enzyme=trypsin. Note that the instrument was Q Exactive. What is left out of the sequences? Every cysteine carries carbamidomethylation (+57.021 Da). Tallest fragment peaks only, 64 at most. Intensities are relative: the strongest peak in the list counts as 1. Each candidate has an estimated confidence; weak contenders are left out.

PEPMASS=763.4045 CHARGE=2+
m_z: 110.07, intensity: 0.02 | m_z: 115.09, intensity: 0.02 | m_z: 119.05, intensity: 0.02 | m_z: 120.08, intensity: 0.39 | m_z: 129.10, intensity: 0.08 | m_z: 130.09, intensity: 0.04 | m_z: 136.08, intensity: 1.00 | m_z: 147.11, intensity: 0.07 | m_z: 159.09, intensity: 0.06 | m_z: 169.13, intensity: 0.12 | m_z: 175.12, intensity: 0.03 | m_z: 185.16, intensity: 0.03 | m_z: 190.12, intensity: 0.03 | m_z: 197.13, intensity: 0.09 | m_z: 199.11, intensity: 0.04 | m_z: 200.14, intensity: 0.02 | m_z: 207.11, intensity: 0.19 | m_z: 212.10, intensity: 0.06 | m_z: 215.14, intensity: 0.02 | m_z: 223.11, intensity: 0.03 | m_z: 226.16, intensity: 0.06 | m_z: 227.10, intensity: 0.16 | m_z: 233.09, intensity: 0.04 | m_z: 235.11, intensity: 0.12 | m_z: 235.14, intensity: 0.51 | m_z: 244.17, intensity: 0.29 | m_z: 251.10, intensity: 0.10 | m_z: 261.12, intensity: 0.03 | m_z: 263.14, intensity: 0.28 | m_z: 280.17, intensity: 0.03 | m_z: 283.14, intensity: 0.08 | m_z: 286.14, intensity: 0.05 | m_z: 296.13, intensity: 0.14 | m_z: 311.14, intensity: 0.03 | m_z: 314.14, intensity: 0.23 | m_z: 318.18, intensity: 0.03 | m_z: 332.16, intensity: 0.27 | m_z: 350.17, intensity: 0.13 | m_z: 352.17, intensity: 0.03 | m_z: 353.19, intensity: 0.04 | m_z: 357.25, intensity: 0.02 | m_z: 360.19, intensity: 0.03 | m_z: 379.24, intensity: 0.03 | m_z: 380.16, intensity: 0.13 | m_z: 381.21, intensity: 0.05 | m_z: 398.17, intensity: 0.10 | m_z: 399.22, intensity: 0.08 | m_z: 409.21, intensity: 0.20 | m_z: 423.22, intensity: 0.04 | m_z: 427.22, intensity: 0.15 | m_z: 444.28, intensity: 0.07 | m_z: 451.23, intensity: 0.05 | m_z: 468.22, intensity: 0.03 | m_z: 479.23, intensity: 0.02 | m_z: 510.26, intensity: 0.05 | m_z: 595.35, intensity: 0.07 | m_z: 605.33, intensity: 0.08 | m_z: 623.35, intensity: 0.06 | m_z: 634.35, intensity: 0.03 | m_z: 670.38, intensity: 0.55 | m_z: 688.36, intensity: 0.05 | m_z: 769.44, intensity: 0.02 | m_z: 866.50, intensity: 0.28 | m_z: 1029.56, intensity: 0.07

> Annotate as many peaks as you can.
147.11 [y1]; 244.17 [y2]; 357.25 [y3]; 444.28 [y4]; 670.38 [y6]; 866.50 [y8]; 1029.56 [y9]; 263.14 [b2]; 350.17 [b3]; 129.10 [y1-H2O]; 130.09 [y1-NH3]; 226.16 [y2-H2O]; 332.16 [b3-H2O]; 479.23 [b4-H2O]; 235.14 [a2]; 169.13 [PV-CO internal]; 197.13 [PV internal]; 199.11 [PE-CO internal]; 207.11 [SF-CO internal]; 223.11 [YS-CO internal]; 227.10 [PE internal]; 233.09 [YS-H2O internal]; 235.11 [SF internal]; 251.10 [YS internal]; 261.12 [YP internal]; 283.14 [FY-CO internal]; 296.13 [PES-H2O internal]; 311.14 [FY internal]; 314.14 [PES internal]; 360.19 [YPV internal]; 380.16 [YSF-H2O internal]; 398.17 [YSF internal]; 423.22 [PVPE internal]; 427.22 [PESL internal]; 510.26 [PVPES internal]; 120.08 [imm(F)]; 136.08 [imm(Y)]

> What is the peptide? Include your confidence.
VYSFYPVPESLPK (confident, 99%)

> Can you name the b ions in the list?
b2 and b3.